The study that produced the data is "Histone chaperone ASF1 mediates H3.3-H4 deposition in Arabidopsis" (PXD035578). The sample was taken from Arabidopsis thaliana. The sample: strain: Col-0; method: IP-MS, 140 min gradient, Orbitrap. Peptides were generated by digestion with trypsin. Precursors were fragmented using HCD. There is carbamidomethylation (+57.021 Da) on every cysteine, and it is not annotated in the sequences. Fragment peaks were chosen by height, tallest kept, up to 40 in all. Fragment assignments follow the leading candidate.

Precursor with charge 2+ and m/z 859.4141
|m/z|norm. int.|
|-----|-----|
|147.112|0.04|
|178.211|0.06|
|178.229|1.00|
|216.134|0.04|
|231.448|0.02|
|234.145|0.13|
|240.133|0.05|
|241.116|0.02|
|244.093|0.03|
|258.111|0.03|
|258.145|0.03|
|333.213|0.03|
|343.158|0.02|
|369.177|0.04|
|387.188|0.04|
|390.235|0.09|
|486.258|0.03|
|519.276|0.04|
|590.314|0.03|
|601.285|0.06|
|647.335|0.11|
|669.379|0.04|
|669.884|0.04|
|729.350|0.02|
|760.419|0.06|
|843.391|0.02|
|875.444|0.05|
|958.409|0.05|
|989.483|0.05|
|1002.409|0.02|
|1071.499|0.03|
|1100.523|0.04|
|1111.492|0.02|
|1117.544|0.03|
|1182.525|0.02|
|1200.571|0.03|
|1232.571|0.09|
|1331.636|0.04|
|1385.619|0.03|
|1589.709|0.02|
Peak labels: 147.112 y1, 234.145 y2, 333.213 y3, 390.235 y4, 519.276 y5, 590.314 y6, 647.335 y7, 760.419 y8, 875.444 y9, 989.483 y10, 1117.544 y11, 1232.571 y12, 1331.636 y13, 1589.709 y15, 258.145 b2, 387.188 b3, 486.258 b4, 601.285 b5, 729.350 b6, 843.391 b7, 958.409 b8, 1071.499 b9, 1385.619 b13, 216.134 y2-H2O, 1100.523 y11-NH3, 240.133 b2-H2O, 241.116 b2-NH3, 369.177 b3-H2O, 1111.492 b10-NH3, 1182.525 b11-NH3, 244.093 internal DQ, 343.158 internal VDQ
Proposed peptides:
1. KEEVDQNDLGAEGVSK 0.99
Modifications: none
Molecular formula: C70H116N20O30
Calculated monoisotopic mass: 1716.8166 Da
Intensity explained: 53%
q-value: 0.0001
Neutral mass: 1716.814 Da
Order taken from the database: none